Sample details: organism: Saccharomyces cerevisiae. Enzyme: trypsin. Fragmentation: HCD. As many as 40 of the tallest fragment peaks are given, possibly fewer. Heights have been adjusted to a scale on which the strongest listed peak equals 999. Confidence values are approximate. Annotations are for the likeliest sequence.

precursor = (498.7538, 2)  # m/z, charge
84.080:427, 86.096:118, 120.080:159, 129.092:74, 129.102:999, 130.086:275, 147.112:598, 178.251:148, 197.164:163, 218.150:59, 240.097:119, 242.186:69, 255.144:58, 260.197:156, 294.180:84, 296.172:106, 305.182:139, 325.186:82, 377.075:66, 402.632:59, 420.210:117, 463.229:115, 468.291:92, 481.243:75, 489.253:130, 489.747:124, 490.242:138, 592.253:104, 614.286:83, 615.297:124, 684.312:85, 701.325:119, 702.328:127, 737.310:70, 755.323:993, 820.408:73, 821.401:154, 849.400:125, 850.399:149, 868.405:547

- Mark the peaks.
  147.112	y1
218.150	y2
305.182	y3
420.210	y4
755.323	y7
868.405	y8
242.186	b2
850.399	b8
129.102	y1-H2O
130.086	y1-NH3
737.310	y7-H2O
489.747	precursor-H2O^2
490.242	precursor-NH3^2
84.080	immonium K-NH3
86.096	immonium L/I

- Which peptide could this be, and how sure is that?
    KIGYDDSAK (prob. 0.99)